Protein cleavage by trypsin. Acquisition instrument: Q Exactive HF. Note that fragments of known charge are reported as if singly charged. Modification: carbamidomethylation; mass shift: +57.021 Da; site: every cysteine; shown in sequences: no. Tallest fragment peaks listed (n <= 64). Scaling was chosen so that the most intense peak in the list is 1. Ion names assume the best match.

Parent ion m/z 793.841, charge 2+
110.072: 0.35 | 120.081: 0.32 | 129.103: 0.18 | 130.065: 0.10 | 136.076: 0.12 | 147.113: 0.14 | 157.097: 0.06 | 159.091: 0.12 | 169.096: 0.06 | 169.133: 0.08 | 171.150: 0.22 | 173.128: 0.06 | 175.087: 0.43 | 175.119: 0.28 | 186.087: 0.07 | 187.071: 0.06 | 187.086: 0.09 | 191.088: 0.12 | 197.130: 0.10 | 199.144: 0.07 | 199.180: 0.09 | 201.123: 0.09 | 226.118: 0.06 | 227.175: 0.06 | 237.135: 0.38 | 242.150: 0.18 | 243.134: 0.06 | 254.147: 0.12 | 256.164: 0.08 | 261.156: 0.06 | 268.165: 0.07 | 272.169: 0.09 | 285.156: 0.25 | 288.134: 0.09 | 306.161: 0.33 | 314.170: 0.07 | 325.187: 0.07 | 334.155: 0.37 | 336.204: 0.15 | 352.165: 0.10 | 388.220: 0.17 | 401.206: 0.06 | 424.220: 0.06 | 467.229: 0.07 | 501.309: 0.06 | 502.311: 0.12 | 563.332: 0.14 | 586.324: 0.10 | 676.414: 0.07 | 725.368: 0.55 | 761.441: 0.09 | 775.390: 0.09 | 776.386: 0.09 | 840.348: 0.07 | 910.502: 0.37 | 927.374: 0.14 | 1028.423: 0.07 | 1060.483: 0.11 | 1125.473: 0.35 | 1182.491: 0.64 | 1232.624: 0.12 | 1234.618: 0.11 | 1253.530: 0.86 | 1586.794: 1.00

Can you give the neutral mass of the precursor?
Multiplying (m/z − 1.00728) by 2 gives a neutral mass of 1585.667 Da.

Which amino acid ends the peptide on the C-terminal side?
Arginine, written R.

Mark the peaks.
m/z 175.119: y1
m/z 467.229: y3
m/z 840.348: y6
m/z 927.374: y7
m/z 1028.423: y8
m/z 1125.473: y9
m/z 1182.491: y10
m/z 1253.530: y11
m/z 334.155: b2
m/z 306.161: a2
m/z 226.118: internal-AGP
m/z 120.081: imm(F)
m/z 136.076: imm(Y)
m/z 159.091: imm(W)

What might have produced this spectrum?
{"FWAGPTSDEEYER": "almost certain"}